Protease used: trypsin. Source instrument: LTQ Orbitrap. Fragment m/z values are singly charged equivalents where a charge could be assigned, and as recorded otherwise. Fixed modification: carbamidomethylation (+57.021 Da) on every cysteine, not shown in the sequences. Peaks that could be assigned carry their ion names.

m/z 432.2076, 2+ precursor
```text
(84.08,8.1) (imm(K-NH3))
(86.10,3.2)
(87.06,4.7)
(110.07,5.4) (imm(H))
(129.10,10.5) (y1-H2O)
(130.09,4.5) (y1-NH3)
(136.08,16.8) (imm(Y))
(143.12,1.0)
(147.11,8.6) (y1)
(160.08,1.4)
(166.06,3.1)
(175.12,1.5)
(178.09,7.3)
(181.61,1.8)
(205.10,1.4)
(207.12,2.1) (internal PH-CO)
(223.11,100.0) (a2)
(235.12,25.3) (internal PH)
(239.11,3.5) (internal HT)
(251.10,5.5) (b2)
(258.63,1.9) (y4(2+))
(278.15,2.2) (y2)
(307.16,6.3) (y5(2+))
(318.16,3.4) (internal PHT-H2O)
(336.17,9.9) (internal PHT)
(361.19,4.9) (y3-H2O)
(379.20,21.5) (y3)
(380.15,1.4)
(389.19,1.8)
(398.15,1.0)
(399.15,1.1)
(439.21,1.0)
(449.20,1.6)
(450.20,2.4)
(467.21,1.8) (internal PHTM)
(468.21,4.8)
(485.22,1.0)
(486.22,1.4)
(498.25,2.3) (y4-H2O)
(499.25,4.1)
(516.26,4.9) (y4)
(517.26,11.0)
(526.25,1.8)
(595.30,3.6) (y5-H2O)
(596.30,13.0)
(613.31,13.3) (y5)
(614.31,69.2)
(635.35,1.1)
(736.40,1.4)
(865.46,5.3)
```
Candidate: SYPHTMK (0.99)
Chemical formula: C38H58N10O11S
Theoretical neutral mass: 862.4007 Da
Precursor mass error: -0.1 ppm
Intensity explained: 64%
From protein: Flagellar filament outer layer protein FlaA, putative (TDE_1409, Q73MU8)
Precursor neutral mass: 862.401 Da
Stretches of unproven order: S1-Y2